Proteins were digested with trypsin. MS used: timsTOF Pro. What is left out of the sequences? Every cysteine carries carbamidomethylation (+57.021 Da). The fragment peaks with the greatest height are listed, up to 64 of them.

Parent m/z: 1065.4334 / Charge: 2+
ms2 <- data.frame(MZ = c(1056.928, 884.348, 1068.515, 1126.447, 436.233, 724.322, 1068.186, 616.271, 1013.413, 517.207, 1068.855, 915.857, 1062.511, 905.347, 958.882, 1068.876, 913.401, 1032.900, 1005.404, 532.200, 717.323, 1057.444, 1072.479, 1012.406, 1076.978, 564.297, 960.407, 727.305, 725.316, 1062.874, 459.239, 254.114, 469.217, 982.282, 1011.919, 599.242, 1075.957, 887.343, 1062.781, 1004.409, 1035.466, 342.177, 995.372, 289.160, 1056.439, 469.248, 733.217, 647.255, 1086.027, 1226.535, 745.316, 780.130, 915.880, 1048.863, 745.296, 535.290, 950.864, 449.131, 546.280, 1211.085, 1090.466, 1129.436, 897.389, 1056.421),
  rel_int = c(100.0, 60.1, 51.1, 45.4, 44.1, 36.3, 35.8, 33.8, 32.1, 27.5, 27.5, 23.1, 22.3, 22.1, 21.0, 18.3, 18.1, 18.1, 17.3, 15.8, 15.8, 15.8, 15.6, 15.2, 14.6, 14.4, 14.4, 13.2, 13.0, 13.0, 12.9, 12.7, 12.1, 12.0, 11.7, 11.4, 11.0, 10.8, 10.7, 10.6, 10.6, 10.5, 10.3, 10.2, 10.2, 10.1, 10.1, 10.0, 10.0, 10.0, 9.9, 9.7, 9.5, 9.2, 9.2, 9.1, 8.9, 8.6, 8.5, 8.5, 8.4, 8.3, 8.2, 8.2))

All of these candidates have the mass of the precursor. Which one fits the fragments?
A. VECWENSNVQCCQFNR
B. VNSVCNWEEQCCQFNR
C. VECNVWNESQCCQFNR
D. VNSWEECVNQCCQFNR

D, that is, VNSWEECVNQCCQFNR.

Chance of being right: 0.99
Interpreted peaks: 289.160 y2, 342.177 int. VNQ, 436.233 y3, 469.217 b4-H2O, 517.207 int. NSWE, 532.200 int. SWEE, 546.280 y4-H2O, 564.297 y4, 599.242 b5-NH3, 616.271 b5, 717.323 a6, 724.322 y5, 727.305 b6-H2O, 745.316 b6, 884.348 y6, 887.343 b7-H2O, 905.347 b7, 958.882 y14(2+), 995.372 y7-NH3, 1004.409 b8, 1012.406 y7, 1056.421 parent-H2O(2+), 1056.928 parent-NH3(2+), 1126.447 y8